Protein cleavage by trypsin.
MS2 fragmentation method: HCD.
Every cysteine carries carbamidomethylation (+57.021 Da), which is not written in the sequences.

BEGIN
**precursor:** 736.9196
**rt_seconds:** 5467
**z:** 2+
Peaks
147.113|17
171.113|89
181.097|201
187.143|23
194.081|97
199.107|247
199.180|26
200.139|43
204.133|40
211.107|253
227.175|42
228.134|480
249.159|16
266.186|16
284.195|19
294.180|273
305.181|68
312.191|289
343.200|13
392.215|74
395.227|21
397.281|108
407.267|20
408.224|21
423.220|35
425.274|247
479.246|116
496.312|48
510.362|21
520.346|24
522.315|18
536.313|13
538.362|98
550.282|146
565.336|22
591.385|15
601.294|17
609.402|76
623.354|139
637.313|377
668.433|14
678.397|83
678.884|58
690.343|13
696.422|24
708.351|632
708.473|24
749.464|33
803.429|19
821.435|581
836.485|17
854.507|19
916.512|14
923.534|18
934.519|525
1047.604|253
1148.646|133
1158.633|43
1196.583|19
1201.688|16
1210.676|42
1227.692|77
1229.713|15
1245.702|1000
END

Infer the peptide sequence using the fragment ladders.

Converting the precursor at m/z 736.9196 (2+) to neutral mass gives 1471.825 Da.

From the C-terminus, the y series, with water plus one proton (19.018) as its origin:
y1 147.113: +128.095 = K
y2 204.133: +57.020 = G
y3 305.181: +101.048 = T
y4 392.215: +87.034 = S
y5 479.246: +87.031 = S
y6 550.282: +71.036 = A
y7 637.313: +87.031 = S
y8 708.351: +71.038 = A
y9 821.435: +113.084 = L/I
y10 934.519: +113.084 = L/I
y11 1047.604: +113.085 = L/I
y12 1148.646: +101.042 = T
y13 1245.702: +97.056 = P
Whole peptide (MH+) minus the last y ion: 227.13 = tentatively A + R, or L/I + N, or Q + V, order unknown

These steps get as far as [227.13]PTLLLASASSTGK, leaving the gaps open. L = Leu or Ile.

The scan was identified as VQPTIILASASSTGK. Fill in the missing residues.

The gap of 227.13 is VQ, calculated 227.127.
Calculated mass 1471.825 Da; observed 1471.825 Da.

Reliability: almost certain
Matched peaks: 147.113 -> y1; 204.133 -> y2; 305.181 -> y3; 392.215 -> y4; 479.246 -> y5; 550.282 -> y6; 637.313 -> y7; 708.351 -> y8; 821.435 -> y9; 934.519 -> y10; 1047.604 -> y11; 1148.646 -> y12; 1245.702 -> y13; 623.354 -> y13++; 228.134 -> b2; 690.343 -> y8-H2O; 803.429 -> y9-H2O; 916.512 -> y10-H2O; 1227.692 -> y13-H2O; 211.107 -> b2-NH3; 408.224 -> b4-H2O; 200.139 -> a2; 171.113 -> internal PT-CO; 181.097 -> internal PT-H2O; 199.107 -> internal PT; 199.180 -> internal II-CO; 227.175 -> internal II; 294.180 -> internal PTI-H2O; 312.191 -> internal PTI; 343.200 -> internal LASA; 425.274 -> internal PTII; 538.362 -> internal PTIIL